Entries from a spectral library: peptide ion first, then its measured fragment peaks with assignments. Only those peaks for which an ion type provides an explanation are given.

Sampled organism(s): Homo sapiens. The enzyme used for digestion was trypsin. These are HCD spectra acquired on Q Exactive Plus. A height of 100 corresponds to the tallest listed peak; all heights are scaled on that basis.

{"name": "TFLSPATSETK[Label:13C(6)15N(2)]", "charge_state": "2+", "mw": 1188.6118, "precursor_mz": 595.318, "data": [[137.116, 6, "y(1)-H2O"], [145.097, 18, "AT-CO internal"], [155.128, 7, "y(1)"], [173.092, 21, "AT internal"], [201.123, 11, "LS internal"], [221.129, 100, "a(2)"], [249.123, 56, "b(2)"], [362.207, 7, "b(3)"], [371.199, 11, "y(7)++"], [472.248, 7, "y(4)"], [573.305, 9, "y(5)"], [644.340, 7, "y(6)"], [741.389, 47, "y(7)"], [828.420, 41, "y(8)"], [941.508, 35, "y(9)"]]}
Match confidence: firm, 99%

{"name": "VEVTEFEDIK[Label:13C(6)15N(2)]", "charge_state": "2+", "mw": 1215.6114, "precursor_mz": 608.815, "data": [[137.117, 6, "y(1)-H2O"], [155.128, 10, "y(1)"], [201.124, 91, "a(2)"], [229.119, 100, "b(2)"], [231.096, 7, "TE internal"], [245.078, 4, "ED internal"], [268.211, 19, "y(2)"], [277.119, 5, "EF internal"], [312.156, 9, "EVT-H2O internal"], [328.188, 4, "b(3)"], [330.168, 4, "EVT internal"], [378.165, 4, "TEF internal"], [383.238, 12, "y(3)"], [392.145, 12, "FED internal"], [512.285, 9, "y(4)"], [521.190, 4, "EFED internal"], [659.350, 22, "y(5)"], [788.393, 21, "y(6)"], [889.440, 49, "y(7)"], [988.510, 46, "y(8)"], [1099.543, 4, "y(9)-H2O"], [1117.556, 13, "y(9)"]]}
Match confidence: firm, 99%

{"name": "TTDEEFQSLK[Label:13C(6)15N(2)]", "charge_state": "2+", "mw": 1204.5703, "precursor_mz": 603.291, "data": [[137.117, 29, "y(1)-H2O"], [155.128, 32, "y(1)"], [175.107, 86, "a(2)"], [185.092, 25, "b(2)-H2O"], [203.103, 47, "b(2)"], [217.083, 25, "TD internal"], [245.077, 14, "DE internal"], [355.243, 31, "y(3)"], [374.120, 18, "DEE internal"], [483.301, 16, "y(4)"], [630.372, 35, "y(5)"], [759.413, 36, "y(6)"], [888.458, 37, "y(7)"], [1003.483, 100, "y(8)"], [1104.541, 15, "y(9)"]]}
Match confidence: firm, 99%

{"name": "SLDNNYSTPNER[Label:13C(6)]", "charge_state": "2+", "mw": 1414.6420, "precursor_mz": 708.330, "data": [[173.129, 98, "a(2)"], [181.139, 17, "y(1)"], [201.123, 36, "b(2)"], [229.118, 8, "LD internal"], [230.076, 16, "DN internal"], [316.151, 12, "b(3)"], [344.120, 6, "DNN internal"], [430.191, 8, "b(4)"], [504.250, 13, "y(4)-NH3"], [521.278, 100, "y(4)"], [527.207, 15, "b(5)-NH3"], [622.326, 45, "y(5)"], [691.345, 26, "y(6)-H2O"], [872.422, 65, "y(7)"], [969.435, 7, "y(8)-NH3"], [986.469, 32, "y(8)"], [1083.476, 6, "y(9)-NH3"], [1100.508, 31, "y(9)"], [1198.507, 16, "y(10)-NH3"], [1215.535, 35, "y(10)"]]}
Match confidence: firm, 99%

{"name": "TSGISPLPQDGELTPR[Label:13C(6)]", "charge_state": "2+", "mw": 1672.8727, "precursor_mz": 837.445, "data": [[157.097, 3, "SP-CO internal"], [161.092, 4, "a(2)"], [171.076, 5, "b(2)-H2O"], [183.149, 9, "PL-CO internal"], [185.092, 8, "SP internal"], [189.087, 9, "b(2)"], [201.124, 3, "IS internal"], [211.144, 6, "PL internal"], [226.119, 4, "PQ internal"], [228.098, 25, "b(3)-H2O"], [246.109, 25, "b(3)"], [258.145, 12, "SGI internal"], [278.192, 10, "y(2)"], [298.176, 6, "ISP internal"], [331.198, 21, "a(4)"], [345.176, 3, "SGIS internal"], [359.192, 8, "b(4)"], [379.241, 5, "y(3)"], [418.233, 4, "a(5)"], [428.213, 7, "b(5)-H2O"], [446.226, 7, "b(5)"], [492.324, 5, "y(4)"], [509.767, 42, "y(9)++"], [543.282, 3, "b(6)"], [614.835, 4, "y(11)++"], [656.358, 4, "b(7)"], [658.353, 7, "y(12)++"], [678.389, 26, "y(6)"], [793.415, 9, "y(7)"], [921.481, 5, "y(8)"], [1018.528, 100, "y(9)"], [1131.615, 9, "y(10)"], [1228.665, 76, "y(11)"], [1315.696, 43, "y(12)"]]}
Match confidence: firm, 99%